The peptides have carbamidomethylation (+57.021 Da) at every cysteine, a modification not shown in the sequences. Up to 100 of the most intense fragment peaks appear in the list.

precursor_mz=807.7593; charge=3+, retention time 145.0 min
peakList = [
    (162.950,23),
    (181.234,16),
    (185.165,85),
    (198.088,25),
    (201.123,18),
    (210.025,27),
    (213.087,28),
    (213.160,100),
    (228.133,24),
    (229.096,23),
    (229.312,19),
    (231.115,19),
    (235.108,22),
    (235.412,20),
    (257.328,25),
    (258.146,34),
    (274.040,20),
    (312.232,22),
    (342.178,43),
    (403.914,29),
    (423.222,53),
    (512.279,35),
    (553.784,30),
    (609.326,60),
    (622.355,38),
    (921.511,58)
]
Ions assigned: 423.222 -> y3 +FEK; 609.326 -> y5 +SV; 921.511 -> y8 +ALQ; 213.160 -> b2 +VL; 312.232 -> b3 +V; 258.146 -> y2-H2O; 622.355 -> b6-NH3; 185.165 -> a2; 228.133 -> NL internal; 229.096 -> NN internal; 342.178 -> NNL internal
Peptide matches: {"VLVVNNLAFTANEDALQSVFEK": "60%", "none of these": "40%"}

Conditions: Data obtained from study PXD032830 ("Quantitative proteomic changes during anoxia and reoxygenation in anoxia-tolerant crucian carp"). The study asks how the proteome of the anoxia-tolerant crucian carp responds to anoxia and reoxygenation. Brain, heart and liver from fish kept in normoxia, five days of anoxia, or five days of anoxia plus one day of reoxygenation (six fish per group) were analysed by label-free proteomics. Proteolysis was carried out with trypsin. Mass spectrometer: Q Exactive.